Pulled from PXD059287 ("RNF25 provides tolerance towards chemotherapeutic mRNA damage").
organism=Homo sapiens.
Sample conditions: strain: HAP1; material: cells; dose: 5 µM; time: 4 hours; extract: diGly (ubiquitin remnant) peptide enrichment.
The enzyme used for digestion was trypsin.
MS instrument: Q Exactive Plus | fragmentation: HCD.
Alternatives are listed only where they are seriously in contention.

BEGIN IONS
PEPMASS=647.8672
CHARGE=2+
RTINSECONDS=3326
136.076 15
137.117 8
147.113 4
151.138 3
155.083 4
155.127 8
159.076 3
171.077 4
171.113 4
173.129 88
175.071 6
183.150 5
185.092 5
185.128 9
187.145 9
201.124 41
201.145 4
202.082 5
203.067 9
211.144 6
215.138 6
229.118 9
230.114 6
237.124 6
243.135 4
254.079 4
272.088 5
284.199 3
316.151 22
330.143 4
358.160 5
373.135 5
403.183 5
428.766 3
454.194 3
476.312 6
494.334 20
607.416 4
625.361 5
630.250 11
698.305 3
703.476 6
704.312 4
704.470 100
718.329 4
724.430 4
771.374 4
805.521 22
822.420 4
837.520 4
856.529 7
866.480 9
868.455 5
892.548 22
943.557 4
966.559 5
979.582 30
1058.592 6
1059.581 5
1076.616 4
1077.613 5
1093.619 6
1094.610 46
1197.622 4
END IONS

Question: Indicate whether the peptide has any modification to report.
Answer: Affirmative: a heavy SILAC label on R12.

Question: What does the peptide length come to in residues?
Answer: Number of residues: 12.

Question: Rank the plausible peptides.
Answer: SLDSSTPLPIVR[Label:13C(6)15N(4)] [high]

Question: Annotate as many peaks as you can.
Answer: y1+ = 185.128, y2+ = 284.199, y4+ = 494.334, y5+ = 607.416, y6+ = 704.470, y7+ = 805.521, y8+ = 892.548, y9+ = 979.582, y10+ = 1094.610, b2+ = 201.124, b3+ = 316.151, b4+ = 403.183, a2+ = 173.129, internal SS = 175.071, internal PL-CO = 183.150, internal DS = 203.067, internal PL = 211.144, internal LD = 229.118

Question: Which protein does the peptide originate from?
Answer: Unhealthy ribosome biogenesis protein 2 homolog (URB2, Q14146), residues 555 to 566.

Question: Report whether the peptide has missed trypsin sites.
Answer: Missed cleavages: none.

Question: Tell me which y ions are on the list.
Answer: y1, y2, y4, y5, y6, y7, y8, y9 and y10.